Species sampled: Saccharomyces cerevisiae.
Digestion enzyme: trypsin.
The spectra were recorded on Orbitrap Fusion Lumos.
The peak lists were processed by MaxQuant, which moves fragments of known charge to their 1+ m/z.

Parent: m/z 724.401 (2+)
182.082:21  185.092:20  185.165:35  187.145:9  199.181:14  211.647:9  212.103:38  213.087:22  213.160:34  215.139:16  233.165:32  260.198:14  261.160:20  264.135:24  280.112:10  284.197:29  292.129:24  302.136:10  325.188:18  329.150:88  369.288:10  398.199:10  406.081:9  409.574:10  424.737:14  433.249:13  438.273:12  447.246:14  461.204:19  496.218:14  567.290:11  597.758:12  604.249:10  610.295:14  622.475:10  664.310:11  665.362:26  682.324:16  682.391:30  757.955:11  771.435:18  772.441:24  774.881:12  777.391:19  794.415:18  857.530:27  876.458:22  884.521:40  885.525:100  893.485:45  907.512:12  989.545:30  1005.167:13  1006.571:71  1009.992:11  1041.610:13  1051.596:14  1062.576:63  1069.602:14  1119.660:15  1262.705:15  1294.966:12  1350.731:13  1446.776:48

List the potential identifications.
VLAIGNNPNILFY
Confidence in the match: near certain

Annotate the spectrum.
182.082 (y1), 185.165 (a2), 213.160 (b2), 284.197 (b3), 325.188 (int PNI), 329.150 (y2), 438.273 (int PNIL), 665.362 (b7-NH3), 682.391 (b7), 876.458 (b9-NH3), 893.485 (b9), 989.545 (b10-NH3), 1006.571 (b10), 1119.660 (b11)

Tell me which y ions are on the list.
y1 and y2.

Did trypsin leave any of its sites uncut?
The peptide contains none.

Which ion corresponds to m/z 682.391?
The annotation at m/z 682.391 is b7, which stands for the first 7 residues (VLAIGNN), charge 1+.

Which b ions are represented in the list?
b2, b3, b7, b9, b10 and b11.